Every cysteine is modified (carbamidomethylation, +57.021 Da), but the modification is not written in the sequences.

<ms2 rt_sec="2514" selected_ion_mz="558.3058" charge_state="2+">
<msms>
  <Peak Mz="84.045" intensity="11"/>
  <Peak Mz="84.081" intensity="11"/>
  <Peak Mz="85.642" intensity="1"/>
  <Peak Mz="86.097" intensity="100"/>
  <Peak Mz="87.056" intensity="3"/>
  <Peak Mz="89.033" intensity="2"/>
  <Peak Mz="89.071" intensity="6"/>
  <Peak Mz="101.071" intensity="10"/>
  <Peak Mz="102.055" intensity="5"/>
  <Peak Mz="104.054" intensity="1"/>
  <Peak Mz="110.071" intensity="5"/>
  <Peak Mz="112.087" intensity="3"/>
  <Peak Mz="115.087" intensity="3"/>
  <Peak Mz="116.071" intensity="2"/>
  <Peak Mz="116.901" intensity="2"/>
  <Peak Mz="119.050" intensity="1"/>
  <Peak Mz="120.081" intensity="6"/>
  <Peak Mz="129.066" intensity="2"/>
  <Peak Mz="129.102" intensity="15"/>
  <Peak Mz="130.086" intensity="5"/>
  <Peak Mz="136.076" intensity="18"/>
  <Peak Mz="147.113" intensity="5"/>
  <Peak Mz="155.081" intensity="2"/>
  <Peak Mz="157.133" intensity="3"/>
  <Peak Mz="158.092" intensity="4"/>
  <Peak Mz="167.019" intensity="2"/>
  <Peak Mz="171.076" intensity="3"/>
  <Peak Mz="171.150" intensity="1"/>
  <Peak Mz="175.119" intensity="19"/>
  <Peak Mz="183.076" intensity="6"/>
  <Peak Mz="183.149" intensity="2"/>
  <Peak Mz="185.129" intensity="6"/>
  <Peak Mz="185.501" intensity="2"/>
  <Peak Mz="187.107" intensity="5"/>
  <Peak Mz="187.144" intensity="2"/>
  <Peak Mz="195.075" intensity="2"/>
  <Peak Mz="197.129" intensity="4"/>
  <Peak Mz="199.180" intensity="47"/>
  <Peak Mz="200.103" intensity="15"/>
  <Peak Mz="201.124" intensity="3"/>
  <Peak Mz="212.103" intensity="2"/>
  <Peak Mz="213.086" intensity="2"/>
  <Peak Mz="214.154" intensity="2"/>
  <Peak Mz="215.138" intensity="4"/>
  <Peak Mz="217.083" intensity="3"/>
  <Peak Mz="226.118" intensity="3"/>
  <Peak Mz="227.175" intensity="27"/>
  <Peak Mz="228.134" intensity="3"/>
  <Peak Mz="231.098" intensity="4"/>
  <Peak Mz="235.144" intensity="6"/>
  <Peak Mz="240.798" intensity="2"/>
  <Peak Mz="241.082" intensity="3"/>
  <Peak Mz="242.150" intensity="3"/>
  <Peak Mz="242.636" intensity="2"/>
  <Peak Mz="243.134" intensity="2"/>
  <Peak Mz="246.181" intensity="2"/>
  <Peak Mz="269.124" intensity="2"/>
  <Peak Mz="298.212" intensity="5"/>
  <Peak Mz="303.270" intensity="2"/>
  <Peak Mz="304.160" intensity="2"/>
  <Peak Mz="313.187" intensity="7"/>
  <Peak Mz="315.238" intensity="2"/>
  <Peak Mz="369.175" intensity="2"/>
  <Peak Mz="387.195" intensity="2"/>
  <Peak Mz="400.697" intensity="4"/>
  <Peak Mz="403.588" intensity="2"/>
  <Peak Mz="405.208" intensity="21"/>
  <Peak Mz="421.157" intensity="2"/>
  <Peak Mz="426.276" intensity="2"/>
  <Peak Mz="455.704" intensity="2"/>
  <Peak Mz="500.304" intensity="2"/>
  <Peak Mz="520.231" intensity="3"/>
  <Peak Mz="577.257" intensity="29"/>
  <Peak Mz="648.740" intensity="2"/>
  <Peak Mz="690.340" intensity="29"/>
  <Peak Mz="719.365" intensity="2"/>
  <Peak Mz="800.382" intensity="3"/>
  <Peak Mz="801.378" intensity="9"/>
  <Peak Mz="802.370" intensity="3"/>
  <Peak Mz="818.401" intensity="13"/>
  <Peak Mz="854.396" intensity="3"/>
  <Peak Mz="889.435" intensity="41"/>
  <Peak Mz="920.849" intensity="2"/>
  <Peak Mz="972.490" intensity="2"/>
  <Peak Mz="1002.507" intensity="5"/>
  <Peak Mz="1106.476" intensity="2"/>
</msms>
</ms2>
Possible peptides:
  LLAQLGDTER 0.99
Modifications: none
Molecular formula: C47H82N14O17
Calculated mass: 1114.5982 Da
Precursor error: -1.1 ppm
Explained intensity: 69%
Order taken from the database: none
Fragment matches:
| m/z | ion |
|---|---|
| 84.05 | imm. E-H2O |
| 86.10 | imm. L/I |
| 101.07 | imm. Q |
| 102.06 | imm. E |
| 112.09 | imm. R-NH3 |
| 157.13 | LA-CO internal |
| 158.09 | y1-NH3+ |
| 175.12 | y1+ |
| 185.13 | LA internal |
| 199.18 | a2+ |
| 200.10 | AQ internal |
| 213.09 | TE-H2O internal |
| 214.15 | QL-CO internal |
| 217.08 | DT internal |
| 227.18 | b2+ |
| 231.10 | TE internal |
| 242.15 | QL internal |
| 298.21 | b3+ |
| 304.16 | y2+ |
| 313.19 | LAQ internal |
| 387.20 | y3-H2O+ |
| 400.70 | y7-H2O++ |
| 405.21 | y3+ |
| 520.23 | y4+ |
| 577.26 | y5+ |
| 690.34 | y6+ |
| 800.38 | y7-H2O+ |
| 801.38 | y7-NH3+ |
| 818.40 | y7+ |
| 889.44 | y8+ |

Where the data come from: Digestion: trypsin. The instrument was Q Exactive, and the fragmentation method was HCD.